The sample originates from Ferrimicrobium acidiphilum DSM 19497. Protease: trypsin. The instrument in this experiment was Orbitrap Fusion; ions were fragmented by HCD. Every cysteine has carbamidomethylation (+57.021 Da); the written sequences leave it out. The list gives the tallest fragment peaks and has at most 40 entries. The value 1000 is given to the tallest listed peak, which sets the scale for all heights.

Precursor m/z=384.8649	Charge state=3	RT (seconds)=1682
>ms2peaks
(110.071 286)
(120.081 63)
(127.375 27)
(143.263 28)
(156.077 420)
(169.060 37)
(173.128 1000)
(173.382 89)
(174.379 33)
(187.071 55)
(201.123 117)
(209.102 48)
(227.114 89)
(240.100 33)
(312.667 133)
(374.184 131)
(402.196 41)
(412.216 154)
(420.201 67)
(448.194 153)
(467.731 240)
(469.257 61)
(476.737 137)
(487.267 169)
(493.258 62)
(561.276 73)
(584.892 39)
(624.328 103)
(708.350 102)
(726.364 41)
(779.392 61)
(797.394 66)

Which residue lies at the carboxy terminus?
It is histidine (H).

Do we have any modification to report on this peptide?
Modifications to report: none.

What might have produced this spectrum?
SLEGAAHLFAH
Match probability: 0.99

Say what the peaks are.
y1+ at 156.077 | y2+ at 227.114 | y3+ at 374.184 | y4+ at 487.267 | y5+ at 624.328 | y5++ at 312.667 | y8++ at 412.216 | y9++ at 476.737 | b2+ at 201.123 | y2-H2O+ at 209.102 | y4-H2O+ at 469.257 | y9-H2O++ at 467.731 | a2+ at 173.128 | internal EG-H2O at 169.060 | internal EG at 187.071 | H immonium at 110.071 | F immonium at 120.081

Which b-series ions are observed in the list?
b2.